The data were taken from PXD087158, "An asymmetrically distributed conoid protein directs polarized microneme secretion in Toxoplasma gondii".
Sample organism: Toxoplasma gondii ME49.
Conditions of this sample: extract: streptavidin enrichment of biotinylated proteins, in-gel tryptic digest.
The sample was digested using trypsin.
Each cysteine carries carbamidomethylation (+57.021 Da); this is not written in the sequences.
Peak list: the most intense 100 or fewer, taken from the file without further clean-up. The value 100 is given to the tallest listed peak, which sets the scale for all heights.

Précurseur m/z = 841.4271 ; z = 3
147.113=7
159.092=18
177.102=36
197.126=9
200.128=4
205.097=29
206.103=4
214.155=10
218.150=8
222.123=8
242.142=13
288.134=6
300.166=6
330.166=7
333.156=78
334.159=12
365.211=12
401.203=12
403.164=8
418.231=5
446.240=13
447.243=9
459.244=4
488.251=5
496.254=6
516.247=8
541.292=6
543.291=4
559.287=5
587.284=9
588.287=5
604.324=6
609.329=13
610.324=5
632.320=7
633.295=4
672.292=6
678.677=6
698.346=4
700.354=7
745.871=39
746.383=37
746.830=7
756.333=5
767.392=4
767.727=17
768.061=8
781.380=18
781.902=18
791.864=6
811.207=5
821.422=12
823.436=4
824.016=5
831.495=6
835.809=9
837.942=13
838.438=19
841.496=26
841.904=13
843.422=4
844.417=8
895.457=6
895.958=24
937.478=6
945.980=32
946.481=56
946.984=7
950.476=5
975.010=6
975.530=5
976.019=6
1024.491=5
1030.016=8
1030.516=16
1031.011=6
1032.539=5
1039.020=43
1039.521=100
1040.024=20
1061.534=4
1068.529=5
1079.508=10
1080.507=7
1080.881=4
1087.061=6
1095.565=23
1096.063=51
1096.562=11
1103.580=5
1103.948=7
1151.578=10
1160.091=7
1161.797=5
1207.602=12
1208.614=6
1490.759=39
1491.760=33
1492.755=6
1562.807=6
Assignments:
  147.113 y1
  218.150 y2
  496.254 y4
  821.422 y7
  1079.508 y9
  1207.602 y10
  1490.759 y13
  837.942 y15^2
  895.457 y16^2
  945.980 y17^2
  1039.020 y18^2
  1095.565 y19^2
  205.097 b2
  333.156 b3
  446.240 b4
  632.320 b5
  1030.016 y18-18^2
  1030.516 y18-17^2
  177.102 a2
  604.324 a5
  330.166 internal-TDL
  401.203 internal-TDLA
  403.164 internal-WTD
  516.247 internal-IWTD
  159.092 imm. W
  334.159 b3+i
  838.438 y15^2+i
  946.481 y17^2+i
  946.984 y17^2+2i
  1031.011 y18-17^2+i
  1039.521 y18^2+i
  1040.024 y18^2+2i
  1080.507 y9+i
  1096.063 y19^2+i
  1096.562 y19^2+2i
  1208.614 y10+i
  1491.760 y13+i
  1492.755 y13+2i
Rank 1: GFQIWTDLAPSVKEEPDLMFAK
Certainty: very high, 99%
Modifications: none; Elemental formula: C117H176N26O34S; Theoretical neutral mass: 2521.2563 Da; Precursor error: +1.3 ppm; Bonds covered: 13 of 21; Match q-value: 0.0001; Measured neutral mass: 2521.259 Da